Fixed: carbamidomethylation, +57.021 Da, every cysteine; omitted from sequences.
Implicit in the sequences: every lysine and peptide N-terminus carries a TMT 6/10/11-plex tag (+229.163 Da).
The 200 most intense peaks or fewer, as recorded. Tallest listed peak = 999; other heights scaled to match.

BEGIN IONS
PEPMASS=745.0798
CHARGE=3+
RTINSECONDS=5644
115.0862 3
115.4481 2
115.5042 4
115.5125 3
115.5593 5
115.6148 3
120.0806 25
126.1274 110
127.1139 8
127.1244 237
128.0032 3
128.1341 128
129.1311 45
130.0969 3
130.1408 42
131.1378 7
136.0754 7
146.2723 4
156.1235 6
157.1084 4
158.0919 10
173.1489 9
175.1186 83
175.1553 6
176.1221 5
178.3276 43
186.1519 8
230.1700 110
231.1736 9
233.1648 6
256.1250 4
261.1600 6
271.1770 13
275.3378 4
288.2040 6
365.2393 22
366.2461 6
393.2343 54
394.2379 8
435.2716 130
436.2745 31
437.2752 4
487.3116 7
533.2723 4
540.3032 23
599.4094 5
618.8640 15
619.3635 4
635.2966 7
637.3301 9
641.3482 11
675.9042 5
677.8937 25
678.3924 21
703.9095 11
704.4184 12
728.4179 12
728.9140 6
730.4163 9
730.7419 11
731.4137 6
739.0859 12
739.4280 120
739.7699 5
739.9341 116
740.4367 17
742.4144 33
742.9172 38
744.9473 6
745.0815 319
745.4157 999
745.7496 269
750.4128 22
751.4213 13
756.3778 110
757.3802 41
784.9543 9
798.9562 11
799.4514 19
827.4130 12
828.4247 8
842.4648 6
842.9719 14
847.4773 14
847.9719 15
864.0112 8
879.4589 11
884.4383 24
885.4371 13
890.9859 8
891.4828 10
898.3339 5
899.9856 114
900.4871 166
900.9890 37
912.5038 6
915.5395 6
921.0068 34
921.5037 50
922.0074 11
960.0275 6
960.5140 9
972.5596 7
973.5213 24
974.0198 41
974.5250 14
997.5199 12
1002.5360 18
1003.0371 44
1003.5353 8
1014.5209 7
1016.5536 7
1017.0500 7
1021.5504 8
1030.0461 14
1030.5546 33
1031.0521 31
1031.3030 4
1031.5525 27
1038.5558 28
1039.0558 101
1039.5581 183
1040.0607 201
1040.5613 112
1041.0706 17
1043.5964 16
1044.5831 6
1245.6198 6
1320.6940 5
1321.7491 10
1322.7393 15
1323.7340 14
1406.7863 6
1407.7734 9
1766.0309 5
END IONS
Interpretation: YFTDAGLKELSDFLR, probability 99%
Formula: C98[13C]8H163N21[15N]2O29
Calculated monoisotopic mass: 2232.2196 Da
Intensity explained: 53%
Backbone bonds with an ion: 14 of 14
Protein: eIF5-mimic protein 1 (BZW2, Q9Y6E2)
Protein positions: 233-247
Precursor neutral mass: 2232.218 Da
Residues the ladder does not order: none
Fragment assignments: 175.1186 -> y1; 288.2040 -> y2; 435.2716 -> y3; 637.3301 -> y5; 750.4128 -> y6; 879.4589 -> y7; 618.8640 -> y8^2+; 703.9095 -> y10^2+; 739.4280 -> y11^2+; 847.4773 -> y13^2+; 921.0068 -> y14^2+; 393.2343 -> b1; 540.3032 -> b2; 641.3482 -> b3; 756.3778 -> b4; 827.4130 -> b5; 884.4383 -> b6; 997.5199 -> b7; 677.8937 -> b8^2+; 742.4144 -> b9^2+; 798.9562 -> b10^2+; 842.4648 -> b11^2+; 899.9856 -> b12^2+; 973.5213 -> b13^2+; 157.1084 -> y1-H2O; 158.0919 -> y1-NH3; 271.1770 -> y2-NH3; 533.2723 -> y4-NH3; 890.9859 -> b12-H2O^2+; 891.4828 -> b12-NH3^2+; 1021.5504 -> b14-NH3^2+; 365.2393 -> a1; 739.0859 -> precursor-H2O^3+; 745.0815 -> precursor^3+; 233.1648 -> int. FL-CO; 261.1600 -> int. FL; 487.3116 -> int. KE; 599.4094 -> int. AGLK; 120.0806 -> imm. F; 136.0754 -> imm. Y; 230.1700 -> tag ion; 126.1274 -> reporter ion; 127.1244 -> reporter ion; 128.1341 -> reporter ion; 129.1311 -> reporter ion; 130.1408 -> reporter ion; 131.1378 -> reporter ion; 176.1221 -> y1 13C; 231.1736 -> tag ion 13C; 366.2461 -> a1 13C; 394.2379 -> b1 13C; 436.2745 -> y3 13C; 437.2752 -> y3 13C2; 619.3635 -> y8^2+ 13C; 678.3924 -> b8^2+ 13C; 739.9341 -> y11^2+ 13C; 740.4367 -> y11^2+ 13C2; 742.9172 -> b9^2+ 13C; 751.4213 -> y6 13C; 757.3802 -> b4 13C; 799.4514 -> b10^2+ 13C; 847.9719 -> y13^2+ 13C; 885.4371 -> b6 13C; 900.4871 -> b12^2+ 13C; 900.9890 -> b12^2+ 13C2; 921.5037 -> y14^2+ 13C; 922.0074 -> y14^2+ 13C2; 974.0198 -> b13^2+ 13C; 974.5250 -> b13^2+ 13C2

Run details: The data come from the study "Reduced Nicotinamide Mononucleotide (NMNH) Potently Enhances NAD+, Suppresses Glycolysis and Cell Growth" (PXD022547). Sample from Homo sapiens. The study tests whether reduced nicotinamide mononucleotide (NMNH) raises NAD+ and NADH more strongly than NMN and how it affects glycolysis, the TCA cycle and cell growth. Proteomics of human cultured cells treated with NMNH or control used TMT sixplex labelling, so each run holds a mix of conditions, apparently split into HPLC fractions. Experimental condition: material: cultured cells. The protein sample was treated with trypsin for digestion. Instrument: Orbitrap Fusion Lumos (fragmentation by HCD).